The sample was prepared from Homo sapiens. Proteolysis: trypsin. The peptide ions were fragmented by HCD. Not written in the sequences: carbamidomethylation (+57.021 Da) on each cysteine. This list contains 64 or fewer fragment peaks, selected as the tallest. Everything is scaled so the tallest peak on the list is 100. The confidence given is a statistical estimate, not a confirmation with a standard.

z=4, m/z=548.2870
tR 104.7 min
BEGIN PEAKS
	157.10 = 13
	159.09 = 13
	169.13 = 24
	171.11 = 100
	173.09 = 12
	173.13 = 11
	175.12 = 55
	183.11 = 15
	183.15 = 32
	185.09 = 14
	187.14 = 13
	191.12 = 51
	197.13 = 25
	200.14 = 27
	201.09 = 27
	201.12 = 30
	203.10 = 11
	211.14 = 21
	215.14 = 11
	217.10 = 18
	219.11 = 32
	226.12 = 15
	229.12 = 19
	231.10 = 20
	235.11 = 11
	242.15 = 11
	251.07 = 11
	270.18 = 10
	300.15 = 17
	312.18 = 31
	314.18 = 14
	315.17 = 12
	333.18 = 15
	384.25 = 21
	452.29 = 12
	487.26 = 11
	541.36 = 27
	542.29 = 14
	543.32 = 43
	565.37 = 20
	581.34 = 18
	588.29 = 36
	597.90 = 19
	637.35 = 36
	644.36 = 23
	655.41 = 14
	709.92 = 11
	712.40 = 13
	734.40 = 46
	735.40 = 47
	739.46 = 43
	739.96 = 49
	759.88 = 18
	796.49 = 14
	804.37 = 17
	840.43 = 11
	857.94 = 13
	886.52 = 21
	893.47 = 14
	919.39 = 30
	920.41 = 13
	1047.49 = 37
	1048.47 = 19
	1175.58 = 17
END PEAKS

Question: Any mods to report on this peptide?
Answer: No, none to report.

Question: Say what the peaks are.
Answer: b(2) (171.11), y(1) (175.12), b(14)-H2O++ (735.40), y(8) (1047.49), y(4) (588.29), y(2) (312.18), y(7) (919.39), y(12)++ (759.88), y(9) (1175.58), y(6) (804.37), y(14)++ (857.94), y(5)+++ (235.11), b(3) (242.15)

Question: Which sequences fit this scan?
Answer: AVAFSPVTELKKDTDFEHR
How sure: 99%

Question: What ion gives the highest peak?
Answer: The signal at m/z 171.11 corresponds to b(2), namely the first 2 residues (AV), charge 1+.

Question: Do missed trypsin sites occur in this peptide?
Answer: 2 altogether: after K11 and K12.

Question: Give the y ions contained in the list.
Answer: y1, y2, y4, y5, y6, y7, y8, y9, y12 and y14.

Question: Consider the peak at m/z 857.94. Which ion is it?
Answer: It is y(14)++ at m/z 857.94: the last 14 residues (PVTELKKDTDFEHR), charge 2+.